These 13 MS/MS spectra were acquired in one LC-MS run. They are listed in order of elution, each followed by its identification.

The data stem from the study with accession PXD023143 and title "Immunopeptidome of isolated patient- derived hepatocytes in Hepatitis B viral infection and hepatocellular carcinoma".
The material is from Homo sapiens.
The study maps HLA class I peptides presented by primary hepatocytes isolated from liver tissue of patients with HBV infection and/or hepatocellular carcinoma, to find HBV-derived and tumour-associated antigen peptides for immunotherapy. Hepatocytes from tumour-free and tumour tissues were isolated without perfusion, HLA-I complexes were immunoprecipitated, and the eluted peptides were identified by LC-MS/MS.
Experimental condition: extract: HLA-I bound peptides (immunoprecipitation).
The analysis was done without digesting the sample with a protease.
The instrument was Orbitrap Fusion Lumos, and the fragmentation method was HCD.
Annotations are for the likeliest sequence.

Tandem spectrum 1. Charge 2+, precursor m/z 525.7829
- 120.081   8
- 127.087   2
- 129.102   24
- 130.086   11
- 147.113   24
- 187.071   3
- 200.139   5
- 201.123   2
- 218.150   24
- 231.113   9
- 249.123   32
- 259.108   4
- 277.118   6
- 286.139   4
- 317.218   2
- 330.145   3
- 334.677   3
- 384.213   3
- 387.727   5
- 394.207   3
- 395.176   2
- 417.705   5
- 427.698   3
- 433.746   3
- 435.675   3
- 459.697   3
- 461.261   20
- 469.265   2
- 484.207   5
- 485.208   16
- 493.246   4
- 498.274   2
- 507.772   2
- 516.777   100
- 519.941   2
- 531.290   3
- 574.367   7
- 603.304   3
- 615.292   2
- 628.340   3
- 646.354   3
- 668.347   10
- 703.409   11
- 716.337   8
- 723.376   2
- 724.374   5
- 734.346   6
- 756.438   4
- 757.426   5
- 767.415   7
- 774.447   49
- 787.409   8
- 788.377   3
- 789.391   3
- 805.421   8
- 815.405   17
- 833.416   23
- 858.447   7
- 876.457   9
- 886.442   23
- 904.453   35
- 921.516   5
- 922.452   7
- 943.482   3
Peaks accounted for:
  147.113 y1 +K
  218.150 y2 +A
  317.218 y3 +V
  574.367 y5 +RT
  703.409 y6 +E
  774.447 y7 +A
  387.727 y7++
  921.516 y8 +F
  461.261 y8++
  277.118 b2 +EF
  734.346 b6
  833.416 b7 +V
  904.453 b8 +A
  129.102 y1-H2O
  130.086 y1-NH3
  200.139 y2-H2O
  201.123 y2-NH3
  756.438 y7-H2O
  757.426 y7-NH3
  259.108 b2-H2O
  330.145 b3-H2O
  615.292 b5-H2O
  716.337 b6-H2O
  815.405 b7-H2O
  886.442 b8-H2O
  249.123 a2
  805.421 a7
  876.457 a8
  516.777 p-H2O++
  120.081 imm F
Likeliest peptide: EFAERTVAK
ID confidence: secure
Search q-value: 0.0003
Probable second peptide in the scan: DAVVHEVQR, 2+, precursor 526.78. Ions: b2 187.071, b3 286.139, y4 531.290, y5 668.347, y6 767.415

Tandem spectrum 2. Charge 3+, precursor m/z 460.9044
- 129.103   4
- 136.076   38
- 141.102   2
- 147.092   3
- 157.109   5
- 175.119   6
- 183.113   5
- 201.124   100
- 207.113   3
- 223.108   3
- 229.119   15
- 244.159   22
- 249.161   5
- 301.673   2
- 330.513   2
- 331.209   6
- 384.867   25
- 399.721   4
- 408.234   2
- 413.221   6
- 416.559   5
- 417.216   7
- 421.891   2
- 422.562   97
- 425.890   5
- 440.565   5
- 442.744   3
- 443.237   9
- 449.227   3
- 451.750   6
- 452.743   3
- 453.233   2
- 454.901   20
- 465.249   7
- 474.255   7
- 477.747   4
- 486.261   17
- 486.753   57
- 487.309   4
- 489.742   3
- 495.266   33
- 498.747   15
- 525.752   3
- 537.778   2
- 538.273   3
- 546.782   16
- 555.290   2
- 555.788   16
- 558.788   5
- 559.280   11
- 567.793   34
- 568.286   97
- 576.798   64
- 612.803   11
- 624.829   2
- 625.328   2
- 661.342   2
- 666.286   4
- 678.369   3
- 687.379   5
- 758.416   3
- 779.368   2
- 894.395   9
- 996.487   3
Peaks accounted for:
  175.119 y1 +R
  331.209 y3 +VG
  487.309 y4 +R
  244.159 y4++
  301.673 y5++ +D
  408.234 y7++ +GR
  451.750 y8++ +S
  495.266 y9++ +S
  330.513 y9+++
  576.798 y10++ +Y
  384.867 y10+++
  422.562 y11+++ +L
  229.119 b2 +DL
  779.368 b7
  894.395 b8 +D
  525.752 b9++ +R
  157.109 y1-H2O
  399.721 y7-NH3++
  442.744 y8-H2O++
  443.237 y8-NH3++
  486.261 y9-H2O++
  486.753 y9-NH3++
  567.793 y10-H2O++
  568.286 y10-NH3++
  624.829 y11-NH3++
  201.124 a2
  454.901 p-H2O+++
  136.076 imm Y
  625.328 y11-NH3++ isotope
Likeliest peptide: DLYSSGRDRVGR
ID confidence: secure
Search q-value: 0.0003

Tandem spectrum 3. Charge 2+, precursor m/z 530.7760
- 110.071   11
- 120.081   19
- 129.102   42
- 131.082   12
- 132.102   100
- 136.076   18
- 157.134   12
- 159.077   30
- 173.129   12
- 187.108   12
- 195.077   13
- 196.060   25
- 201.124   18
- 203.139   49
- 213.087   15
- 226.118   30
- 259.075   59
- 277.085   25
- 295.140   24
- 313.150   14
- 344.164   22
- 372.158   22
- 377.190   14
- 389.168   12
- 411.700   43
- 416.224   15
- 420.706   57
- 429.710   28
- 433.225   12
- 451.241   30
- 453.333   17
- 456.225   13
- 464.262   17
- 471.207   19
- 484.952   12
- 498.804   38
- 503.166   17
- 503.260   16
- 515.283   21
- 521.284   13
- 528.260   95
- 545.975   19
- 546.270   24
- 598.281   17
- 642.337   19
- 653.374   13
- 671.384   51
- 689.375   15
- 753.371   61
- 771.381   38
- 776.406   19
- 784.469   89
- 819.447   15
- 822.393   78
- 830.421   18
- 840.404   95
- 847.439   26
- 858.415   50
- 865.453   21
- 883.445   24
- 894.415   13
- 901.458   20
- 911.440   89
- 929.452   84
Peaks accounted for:
  132.102 y1 +I
  203.139 y2 +A
  515.283 y5 +PQS
  671.384 y6 +R
  784.469 y7 +I
  277.085 b2 +EM(ox)
  546.270 b4 +IR
  771.381 b6 +PQ
  858.415 b7 +S
  429.710 b7++
  929.452 b8 +A
  653.374 y6-H2O
  213.087 b2-CH4SO
  259.075 b2-H2O
  372.158 b3-H2O
  528.260 b4-H2O
  753.371 b6-H2O
  377.190 b6-H2O++
  840.404 b7-H2O
  420.706 b7-H2O++
  865.453 b8-CH4SO
  911.440 b8-H2O
  456.225 b8-H2O++
  830.421 a7
  901.458 a8
  131.082 int. SA-CO
  159.077 int. SA
  226.118 int. PQ
  295.140 int. PQS-H2O
  313.150 int. PQS
Likeliest peptide: EM(ox)IRPQSAI
ID confidence: secure
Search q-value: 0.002

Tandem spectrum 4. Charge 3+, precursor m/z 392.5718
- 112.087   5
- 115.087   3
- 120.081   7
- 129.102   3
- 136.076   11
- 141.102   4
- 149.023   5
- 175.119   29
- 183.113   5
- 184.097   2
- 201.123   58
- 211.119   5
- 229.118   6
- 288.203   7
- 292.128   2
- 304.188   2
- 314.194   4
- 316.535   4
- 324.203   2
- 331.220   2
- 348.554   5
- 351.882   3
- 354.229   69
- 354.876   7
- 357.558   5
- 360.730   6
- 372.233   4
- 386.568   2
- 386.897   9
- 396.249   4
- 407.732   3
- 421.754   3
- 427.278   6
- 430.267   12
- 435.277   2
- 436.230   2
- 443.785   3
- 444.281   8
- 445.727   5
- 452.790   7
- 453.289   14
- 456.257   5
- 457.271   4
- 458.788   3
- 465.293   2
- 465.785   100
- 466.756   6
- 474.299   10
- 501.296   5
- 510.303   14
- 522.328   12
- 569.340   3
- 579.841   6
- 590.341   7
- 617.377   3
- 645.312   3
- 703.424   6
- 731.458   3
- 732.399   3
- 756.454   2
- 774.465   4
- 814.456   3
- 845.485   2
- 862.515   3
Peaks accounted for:
  175.119 y1 +R
  331.220 y2 +R
  304.188 y4++ +YI
  360.730 y5++ +I
  474.299 y7++ +AR
  316.535 y7+++
  354.229 y8+++ +L
  229.118 b2 +DL
  456.257 b4 +AR
  569.340 b5 +I
  732.399 b6 +Y
  845.485 b7 +I
  501.296 b8++ +R
  314.194 y2-NH3
  427.278 y3-NH3
  590.341 y4-NH3
  703.424 y5-NH3
  430.267 y6-NH3++
  465.785 y7-NH3++
  522.328 y8-NH3++
  201.123 a2
  386.568 p-H2O+++
  386.897 p-NH3+++
  112.087 imm R-NH3
  136.076 imm Y
Likeliest peptide: DLARIYIRR
ID confidence: secure
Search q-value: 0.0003

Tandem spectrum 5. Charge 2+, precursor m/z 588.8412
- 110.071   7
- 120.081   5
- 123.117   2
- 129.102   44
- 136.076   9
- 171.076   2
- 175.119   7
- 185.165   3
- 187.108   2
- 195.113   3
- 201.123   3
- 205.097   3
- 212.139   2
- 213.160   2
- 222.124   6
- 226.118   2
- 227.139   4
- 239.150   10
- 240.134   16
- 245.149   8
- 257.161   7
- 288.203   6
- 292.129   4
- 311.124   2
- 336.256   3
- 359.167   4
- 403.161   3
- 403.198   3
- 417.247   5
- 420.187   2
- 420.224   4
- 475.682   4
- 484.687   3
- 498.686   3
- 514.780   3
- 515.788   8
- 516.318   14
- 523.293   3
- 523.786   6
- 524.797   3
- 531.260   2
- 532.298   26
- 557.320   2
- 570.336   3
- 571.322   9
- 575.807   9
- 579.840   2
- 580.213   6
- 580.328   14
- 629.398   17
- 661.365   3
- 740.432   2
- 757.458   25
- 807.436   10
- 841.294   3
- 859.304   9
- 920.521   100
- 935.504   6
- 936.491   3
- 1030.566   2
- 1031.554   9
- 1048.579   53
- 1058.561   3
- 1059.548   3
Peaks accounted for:
  288.203 y2 +RI
  417.247 y3 +E
  516.318 y4 +V
  629.398 y5 +I
  757.458 y6 +Q
  920.521 y7 +Y
  1048.579 y8 +Q
  524.797 y8++
  257.161 b2 +KQ
  420.224 b3 +Y
  661.365 b5 +QI
  523.293 b8++ +VER
  740.432 y6-NH3
  1030.566 y8-H2O
  1031.554 y8-NH3
  515.788 y8-H2O++
  239.150 b2-H2O
  240.134 b2-NH3
  403.198 b3-NH3
  531.260 b4-NH3
  514.780 b8-NH3++
  579.840 p-H2O++
  580.328 p-NH3++
  185.165 int. IV-CO
  213.160 int. IV
  292.129 int. QY
  420.187 int. QYQ
  136.076 imm Y
Likeliest peptide: KQYQIVERI
ID confidence: secure
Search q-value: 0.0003

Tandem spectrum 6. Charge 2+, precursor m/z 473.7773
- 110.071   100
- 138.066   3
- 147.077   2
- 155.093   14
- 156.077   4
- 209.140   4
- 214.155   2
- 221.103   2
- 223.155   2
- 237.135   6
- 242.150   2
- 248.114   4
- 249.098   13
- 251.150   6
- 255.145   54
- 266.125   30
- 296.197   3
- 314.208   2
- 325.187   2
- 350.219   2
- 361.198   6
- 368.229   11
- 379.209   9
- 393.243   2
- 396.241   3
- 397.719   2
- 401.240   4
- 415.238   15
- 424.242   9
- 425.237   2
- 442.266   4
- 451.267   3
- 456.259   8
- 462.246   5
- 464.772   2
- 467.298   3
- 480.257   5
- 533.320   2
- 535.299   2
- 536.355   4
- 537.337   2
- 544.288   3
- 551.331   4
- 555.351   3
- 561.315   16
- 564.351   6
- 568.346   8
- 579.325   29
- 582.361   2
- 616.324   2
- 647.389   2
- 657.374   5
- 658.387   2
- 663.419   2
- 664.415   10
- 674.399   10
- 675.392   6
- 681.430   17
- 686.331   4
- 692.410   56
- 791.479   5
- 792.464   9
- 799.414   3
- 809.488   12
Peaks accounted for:
  255.145 y2 +HV
  368.229 y3 +L
  467.298 y4 +V
  568.346 y5 +T
  681.430 y6 +I
  809.488 y7 +Q
  266.125 b2 +HQ
  379.209 b3 +I
  480.257 b4 +T
  579.325 b5 +V
  692.410 b6 +L
  415.238 b7++ +H
  237.135 y2-H2O
  350.219 y3-H2O
  663.419 y6-H2O
  791.479 y7-H2O
  792.464 y7-NH3
  396.241 y7-H2O++
  248.114 b2-H2O
  249.098 b2-NH3
  361.198 b3-H2O
  462.246 b4-H2O
  561.315 b5-H2O
  674.399 b6-H2O
  551.331 a5
  664.415 a6
  464.772 p-H2O++
  214.155 int. QI-CO
  223.155 int. LH-CO
  242.150 int. QI
  251.150 int. LH
  296.197 int. ITV-H2O
  314.208 int. ITV
  442.266 int. QITV
  451.267 int. TVLH
  110.071 imm H
Likeliest peptide: HQITVLHV
ID confidence: secure
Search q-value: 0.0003

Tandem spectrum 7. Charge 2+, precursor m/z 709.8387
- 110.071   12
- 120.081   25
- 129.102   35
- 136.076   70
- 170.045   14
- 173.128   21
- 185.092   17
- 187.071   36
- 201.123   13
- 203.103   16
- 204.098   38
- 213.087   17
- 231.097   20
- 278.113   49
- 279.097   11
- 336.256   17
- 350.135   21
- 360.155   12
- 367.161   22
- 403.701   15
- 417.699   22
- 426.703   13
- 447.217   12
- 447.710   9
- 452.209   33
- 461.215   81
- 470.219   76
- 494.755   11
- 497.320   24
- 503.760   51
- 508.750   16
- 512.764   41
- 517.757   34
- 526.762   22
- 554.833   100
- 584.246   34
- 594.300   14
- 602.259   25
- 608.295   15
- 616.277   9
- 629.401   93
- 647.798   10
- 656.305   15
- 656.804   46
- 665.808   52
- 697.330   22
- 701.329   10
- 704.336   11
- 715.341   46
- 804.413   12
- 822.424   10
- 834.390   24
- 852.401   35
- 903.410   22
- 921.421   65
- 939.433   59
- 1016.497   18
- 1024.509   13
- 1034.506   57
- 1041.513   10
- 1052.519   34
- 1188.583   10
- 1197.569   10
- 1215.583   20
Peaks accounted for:
  204.098 y2 +NA
  367.161 y3 +Y
  704.336 y6 +HSI
  1041.513 y9 +SHI
  1188.583 y10 +F
  231.097 b2 +ET
  602.259 b5 +FSH
  715.341 b6 +I
  852.401 b7 +H
  426.703 b7++
  939.433 b8 +S
  470.219 b8++
  1052.519 b9 +I
  526.762 b9++
  1215.583 b10 +Y
  608.295 b10++
  187.071 y2-NH3
  350.135 y3-NH3
  213.087 b2-H2O
  360.155 b3-H2O
  584.246 b5-H2O
  697.330 b6-H2O
  834.390 b7-H2O
  417.699 b7-H2O++
  921.421 b8-H2O
  461.215 b8-H2O++
  1034.506 b9-H2O
  517.757 b9-H2O++
  1197.569 b10-H2O
  656.305 b11-H2O++
  656.804 b11-NH3++
  203.103 a2
  701.329 p-NH3++
  173.128 int. SI-CO
  201.123 int. SI
  278.113 int. YN
  110.071 imm H
  120.081 imm F
  136.076 imm Y
Likeliest peptide: ETFSHIHSIYNA
ID confidence: secure
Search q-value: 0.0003

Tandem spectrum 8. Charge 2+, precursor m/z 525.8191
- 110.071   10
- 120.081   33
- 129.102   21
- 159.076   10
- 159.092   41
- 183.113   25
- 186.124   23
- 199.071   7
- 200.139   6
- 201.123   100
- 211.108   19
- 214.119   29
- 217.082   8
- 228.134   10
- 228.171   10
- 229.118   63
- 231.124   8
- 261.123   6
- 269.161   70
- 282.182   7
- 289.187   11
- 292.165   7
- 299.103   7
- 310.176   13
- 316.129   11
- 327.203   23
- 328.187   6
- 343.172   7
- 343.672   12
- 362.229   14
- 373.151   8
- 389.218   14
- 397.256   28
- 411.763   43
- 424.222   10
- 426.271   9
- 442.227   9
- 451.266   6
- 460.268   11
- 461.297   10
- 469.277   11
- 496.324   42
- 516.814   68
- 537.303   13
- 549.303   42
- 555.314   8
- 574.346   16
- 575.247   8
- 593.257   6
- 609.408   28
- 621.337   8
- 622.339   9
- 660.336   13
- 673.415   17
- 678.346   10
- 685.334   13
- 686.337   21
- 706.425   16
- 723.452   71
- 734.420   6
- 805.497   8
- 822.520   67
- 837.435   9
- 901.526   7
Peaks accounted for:
  269.161 y2 +HL
  397.256 y3 +K
  496.324 y4 +V
  609.408 y5 +I
  723.452 y6 +N
  362.229 y6++
  822.520 y7 +V
  411.763 y7++
  461.297 y8++ +V
  229.118 b2 +EV
  328.187 b3 +V
  442.227 b4 +N
  555.314 b5 +I
  460.268 b8++ +VKH
  706.425 y6-NH3
  805.497 y7-NH3
  211.108 b2-H2O
  310.176 b3-H2O
  424.222 b4-H2O
  537.303 b5-H2O
  901.526 b8-H2O
  451.266 b8-H2O++
  201.123 a2
  516.814 p-H2O++
  186.124 int. VN-CO
  200.139 int. NI-CO
  214.119 int. VN
  228.134 int. NI
  228.171 int. VK
  327.203 int. VNI
  426.271 int. VVNI
  110.071 imm H
Likeliest peptide: EVVNIVKHL
ID confidence: secure
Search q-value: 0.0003

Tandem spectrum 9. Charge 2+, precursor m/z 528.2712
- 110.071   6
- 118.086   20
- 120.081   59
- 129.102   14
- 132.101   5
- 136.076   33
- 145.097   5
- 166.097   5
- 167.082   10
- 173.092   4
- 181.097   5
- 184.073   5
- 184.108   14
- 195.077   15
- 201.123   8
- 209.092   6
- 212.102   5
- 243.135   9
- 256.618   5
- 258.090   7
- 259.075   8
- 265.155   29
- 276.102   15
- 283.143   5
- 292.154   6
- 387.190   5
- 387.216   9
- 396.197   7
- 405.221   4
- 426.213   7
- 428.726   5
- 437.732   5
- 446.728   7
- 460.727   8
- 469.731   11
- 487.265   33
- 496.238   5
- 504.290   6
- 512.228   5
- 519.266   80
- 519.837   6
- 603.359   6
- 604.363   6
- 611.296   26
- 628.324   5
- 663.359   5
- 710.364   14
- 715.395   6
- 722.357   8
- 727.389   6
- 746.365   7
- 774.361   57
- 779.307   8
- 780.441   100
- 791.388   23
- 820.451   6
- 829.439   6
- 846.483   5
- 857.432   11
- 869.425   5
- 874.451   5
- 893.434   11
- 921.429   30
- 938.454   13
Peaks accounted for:
  118.086 y1 +V
  265.155 y2 +F
  780.441 y6
  276.102 b2 +QM(ox)
  628.324 b5 +PRV
  791.388 b6 +Y
  396.197 b6++
  938.454 b7 +F
  469.731 b7++
  212.102 b2-CH4SO
  258.090 b2-H2O
  259.075 b2-NH3
  512.228 b4-NH3
  256.618 b4-NH3++
  611.296 b5-NH3
  727.389 b6-CH4SO
  774.361 b6-NH3
  387.190 b6-H2O++
  874.451 b7-CH4SO
  921.429 b7-NH3
  460.727 b7-H2O++
  519.266 p-H2O++
  663.359 int. PRVYF
  120.081 imm F
  136.076 imm Y
Likeliest peptide: QM(ox)PRVYFV
ID confidence: probable
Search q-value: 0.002

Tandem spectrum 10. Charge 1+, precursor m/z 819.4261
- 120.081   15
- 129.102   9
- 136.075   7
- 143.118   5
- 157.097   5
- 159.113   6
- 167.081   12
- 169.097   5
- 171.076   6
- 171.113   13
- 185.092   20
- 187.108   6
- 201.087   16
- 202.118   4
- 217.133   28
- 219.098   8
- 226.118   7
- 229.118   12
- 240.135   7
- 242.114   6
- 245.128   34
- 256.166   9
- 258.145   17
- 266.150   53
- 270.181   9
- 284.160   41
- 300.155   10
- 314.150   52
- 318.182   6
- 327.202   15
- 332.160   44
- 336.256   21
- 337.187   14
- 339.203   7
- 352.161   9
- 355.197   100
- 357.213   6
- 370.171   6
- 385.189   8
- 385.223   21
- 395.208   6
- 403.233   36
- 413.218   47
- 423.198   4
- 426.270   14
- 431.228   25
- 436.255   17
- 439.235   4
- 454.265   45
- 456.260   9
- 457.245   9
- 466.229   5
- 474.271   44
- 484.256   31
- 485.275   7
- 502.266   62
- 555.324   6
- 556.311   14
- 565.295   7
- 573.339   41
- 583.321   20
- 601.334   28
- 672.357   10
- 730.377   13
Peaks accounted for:
  219.098 y2 +EA
  672.357 y7
  245.128 b2 +FP
  332.160 b3 +S
  431.228 b4 +V
  502.266 b5 +A
  601.334 b6 +V
  730.377 b7 +E
  201.087 y2-H2O
  300.155 y3-H2O
  413.218 b4-H2O
  484.256 b5-H2O
  583.321 b6-H2O
  217.133 a2
  403.233 a4
  474.271 a5
  573.339 a6
  240.135 int. SVA-H2O
  258.145 int. SVA
  266.150 int. PSV-H2O
  270.181 int. VAV
  284.160 int. PSV
  355.197 int. PSVA
  357.213 int. SVAV
  454.265 int. PSVAV
  120.081 imm F
Likeliest peptide: FPSVAVEA
ID confidence: secure
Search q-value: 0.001

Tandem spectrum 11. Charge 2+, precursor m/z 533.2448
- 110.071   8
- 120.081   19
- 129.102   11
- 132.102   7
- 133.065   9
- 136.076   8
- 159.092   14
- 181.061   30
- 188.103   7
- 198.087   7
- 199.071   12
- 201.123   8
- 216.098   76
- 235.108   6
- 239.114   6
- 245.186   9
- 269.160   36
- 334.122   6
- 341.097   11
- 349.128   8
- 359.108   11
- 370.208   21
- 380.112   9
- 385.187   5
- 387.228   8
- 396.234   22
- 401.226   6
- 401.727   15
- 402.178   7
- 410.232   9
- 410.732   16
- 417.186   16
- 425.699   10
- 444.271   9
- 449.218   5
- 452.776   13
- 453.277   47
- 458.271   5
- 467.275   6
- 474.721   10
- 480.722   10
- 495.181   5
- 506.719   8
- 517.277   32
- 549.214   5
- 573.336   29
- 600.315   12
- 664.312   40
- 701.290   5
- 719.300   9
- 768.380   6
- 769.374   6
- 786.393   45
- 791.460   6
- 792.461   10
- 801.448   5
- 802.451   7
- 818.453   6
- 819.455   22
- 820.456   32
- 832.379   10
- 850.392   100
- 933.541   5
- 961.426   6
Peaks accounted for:
  132.102 y1 +I
  269.160 y2 +H
  370.208 y3 +T
  517.277 y4 +F
  664.312 y5 +M(ox)
  850.392 y6 +W
  425.699 y6++
  216.098 b2 +SQ
  402.178 b3 +W
  549.214 b4 +M(ox)
  600.315 y5-CH4SO
  786.393 y6-CH4SO
  832.379 y6-H2O
  961.426 y7-NH3
  480.722 y7-H2O++
  198.087 b2-H2O
  199.071 b2-NH3
  188.103 a2
  239.114 int. TH
  334.122 int. WM(ox)
  110.071 imm H
  120.081 imm F
  159.092 imm W
Likeliest peptide: SQWM(ox)FTHI
ID confidence: secure
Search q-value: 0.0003

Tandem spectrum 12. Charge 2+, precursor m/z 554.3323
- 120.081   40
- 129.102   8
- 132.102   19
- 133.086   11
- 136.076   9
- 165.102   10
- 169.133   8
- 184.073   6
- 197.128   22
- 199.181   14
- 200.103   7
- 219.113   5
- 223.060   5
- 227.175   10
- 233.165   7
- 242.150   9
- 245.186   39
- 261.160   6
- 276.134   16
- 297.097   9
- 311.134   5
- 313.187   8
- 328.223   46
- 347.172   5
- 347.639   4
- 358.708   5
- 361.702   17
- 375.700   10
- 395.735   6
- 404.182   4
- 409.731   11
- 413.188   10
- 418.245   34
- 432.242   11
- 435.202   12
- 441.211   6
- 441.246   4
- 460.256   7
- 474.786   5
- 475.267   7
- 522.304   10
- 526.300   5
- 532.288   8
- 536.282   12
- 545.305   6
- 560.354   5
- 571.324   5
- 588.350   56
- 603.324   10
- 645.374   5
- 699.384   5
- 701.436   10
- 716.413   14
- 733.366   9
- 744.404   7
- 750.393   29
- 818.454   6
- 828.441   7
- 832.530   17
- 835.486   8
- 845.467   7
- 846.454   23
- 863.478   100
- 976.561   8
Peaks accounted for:
  132.102 y1 +L
  245.186 y2 +I
  832.530 y7
  276.134 b2 +FQ
  532.288 b4 +KQ
  603.324 b5 +A
  750.393 b6 +F
  375.700 b6++
  863.478 b7 +L
  432.242 b7++
  976.561 b8 +I
  227.175 y2-H2O
  733.366 b6-NH3
  845.467 b7-H2O
  846.454 b7-NH3
  835.486 a7
  200.103 int. QA
  219.113 int. AF
  233.165 int. FL-CO
  261.160 int. FL
  347.172 int. QAF
  460.256 int. QAFL
  475.267 int. KQAF
  120.081 imm F
Likeliest peptide: FQKQAFLIL
ID confidence: secure
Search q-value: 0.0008

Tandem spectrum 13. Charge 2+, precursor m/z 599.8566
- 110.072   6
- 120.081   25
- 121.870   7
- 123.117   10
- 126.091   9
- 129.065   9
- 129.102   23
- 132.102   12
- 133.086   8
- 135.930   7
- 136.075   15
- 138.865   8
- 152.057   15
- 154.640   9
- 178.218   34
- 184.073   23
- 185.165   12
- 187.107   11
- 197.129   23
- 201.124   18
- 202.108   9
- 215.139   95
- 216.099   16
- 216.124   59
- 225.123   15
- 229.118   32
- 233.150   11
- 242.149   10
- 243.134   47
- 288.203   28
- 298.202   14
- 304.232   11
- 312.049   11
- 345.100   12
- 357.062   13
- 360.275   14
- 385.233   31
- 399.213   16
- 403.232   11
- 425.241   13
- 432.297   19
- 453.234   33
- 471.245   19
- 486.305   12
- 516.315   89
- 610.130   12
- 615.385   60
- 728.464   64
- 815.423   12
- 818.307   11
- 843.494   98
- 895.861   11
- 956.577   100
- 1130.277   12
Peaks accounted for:
  132.102 y1 +I
  288.203 y2 +R
  403.232 y3 +D
  516.315 y4 +L
  615.385 y5 +V
  728.464 y6 +L
  843.494 y7 +D
  956.577 y8 +I
  243.134 b2 +EI
  471.245 b4 +ID
  225.123 b2-H2O
  453.234 b4-H2O
  215.139 a2
  201.124 int. ID-CO
  229.118 int. ID
Likeliest peptide: EIIDLVLDRI
ID confidence: secure
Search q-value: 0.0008